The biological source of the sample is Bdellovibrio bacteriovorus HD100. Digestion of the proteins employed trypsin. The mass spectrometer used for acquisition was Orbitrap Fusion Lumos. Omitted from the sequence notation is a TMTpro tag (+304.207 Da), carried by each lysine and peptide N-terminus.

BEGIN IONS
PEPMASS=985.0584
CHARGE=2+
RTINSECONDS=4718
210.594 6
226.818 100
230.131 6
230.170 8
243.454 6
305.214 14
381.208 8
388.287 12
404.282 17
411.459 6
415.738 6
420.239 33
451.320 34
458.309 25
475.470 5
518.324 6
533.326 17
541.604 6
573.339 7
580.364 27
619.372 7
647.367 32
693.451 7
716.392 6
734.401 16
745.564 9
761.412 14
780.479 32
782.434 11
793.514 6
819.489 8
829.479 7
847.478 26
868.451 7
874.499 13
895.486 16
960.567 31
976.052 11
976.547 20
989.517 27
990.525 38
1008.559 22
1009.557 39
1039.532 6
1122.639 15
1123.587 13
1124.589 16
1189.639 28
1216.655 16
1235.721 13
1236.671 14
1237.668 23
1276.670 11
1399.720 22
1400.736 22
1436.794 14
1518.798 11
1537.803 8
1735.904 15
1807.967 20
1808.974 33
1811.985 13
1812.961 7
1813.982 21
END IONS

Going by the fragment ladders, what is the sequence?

Neutral precursor mass: 1968.102 Da, from m/z 985.0584 at charge 2+.

Beginning at water plus a proton (19.018), read the y ions from the C-terminus:
y1 451.320: +432.302 = K(+304.21)
y2 580.364: +129.044 = E
y3 693.451: +113.087 = L/I
y4 780.479: +87.028 = S
y6 1009.557: +229.078 = perhaps D + N (order unknown)
y7 1122.639: +113.082 = L/I
y8 1235.721: +113.082 = L/I
y10 1436.794: +201.073 = perhaps N + S (order unknown)
Last y -> MH+ (whole peptide): 532.32 = perhaps D + L/I, or E + V, or M + P, after taking off the terminal +304.21 (order unknown)

b series read N-terminus first; origin at a proton (1.007):
b1 420.239: +419.232 = D with the terminal +304.21
b2 533.326: +113.087 = L/I
b3 647.367: +114.041 = N
b4 734.401: +87.034 = S
b5 847.478: +113.077 = L/I
b6 960.567: +113.089 = L/I
b8 1189.639: +229.072 = perhaps D + N (order unknown)
b9 1276.670: +87.031 = S
b11 1518.798: +242.128 = perhaps E + L/I (order unknown)
End of the b ladder to MH+ - H2O: 432.30 = K(+304.21)

What the steps support is DLNSLL<229.072>SLEK; they leave the rest open. L stands for leucine or isoleucine, which have the same mass.

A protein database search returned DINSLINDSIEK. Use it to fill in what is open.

- ND: calculated 229.070, observed 229.072
Its calculated mass is 1968.102 Da, and the precursor gives 1968.102.

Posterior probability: 0.99
Explained peaks: y1 +K 451.320; y2 +E 580.364; y3 +I 693.451; y4 +S 780.479; y6 +ND 1009.557; y7 +I 1122.639; y8 +L 1235.721; y10 +NS 1436.794; b1 +D 420.239; b2 +I 533.326; b3 +N 647.367; b4 +S 734.401; b5 +L 847.478; b6 +I 960.567; b8 +ND 1189.639; b9 +S 1276.670; b11 +IE 1518.798; b4-H2O 716.392; b5-H2O 829.479; a3 619.372; a5 819.489; parent-H2O++ 976.052; parent-NH3++ 976.547; intact tag 305.214
Probably co-isolated: VNENLDINPTHYLDINHADIVAR (3+), giving y4 458.309; b2 518.324; y5 573.339; b4 761.412; b5 874.499; b6 989.517; y9 1008.559; y10 1123.587; b8 1216.655; y11 1236.671